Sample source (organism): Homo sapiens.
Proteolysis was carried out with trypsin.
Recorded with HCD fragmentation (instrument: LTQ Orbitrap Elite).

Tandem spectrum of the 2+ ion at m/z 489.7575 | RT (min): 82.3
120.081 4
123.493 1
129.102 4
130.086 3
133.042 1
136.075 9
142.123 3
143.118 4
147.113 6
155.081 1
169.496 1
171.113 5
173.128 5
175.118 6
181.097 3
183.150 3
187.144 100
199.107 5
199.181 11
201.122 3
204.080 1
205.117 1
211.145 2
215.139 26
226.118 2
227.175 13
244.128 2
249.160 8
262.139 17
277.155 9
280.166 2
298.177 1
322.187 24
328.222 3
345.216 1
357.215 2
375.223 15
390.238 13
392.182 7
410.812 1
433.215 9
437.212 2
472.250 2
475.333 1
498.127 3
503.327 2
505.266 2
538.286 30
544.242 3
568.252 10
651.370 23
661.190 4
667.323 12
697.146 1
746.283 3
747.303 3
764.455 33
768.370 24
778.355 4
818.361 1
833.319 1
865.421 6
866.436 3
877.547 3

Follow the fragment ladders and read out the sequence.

At charge 2+, a precursor m/z of 489.7575 gives a neutral mass of 977.500 Da.

y series | from C-terminus | start H2O + H+ (19.018):
y1 175.118: +156.100 = R
y2 322.187: +147.069 = F
y3 437.212: +115.025 = D
y4 568.252: +131.040 = M
y5 667.323: +99.071 = V
y6 768.370: +101.047 = T
y7 865.421: +97.051 = P
Difference between MH+ and the last y ion: 113.09 = L/I

The matched peptide is LPTVMDFR, calculated mass 977.500 Da. Telling L from I takes more than these masses.

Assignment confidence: 0.99
Peak assignments: 120.081 = Imm-F, 175.118 = y1, 183.150 = a2, 211.145 = b2, 322.187 = y2, 433.215 = y7^2+, 437.212 = y3, 568.252 = y4, 667.323 = y5, 768.370 = y6, 865.421 = y7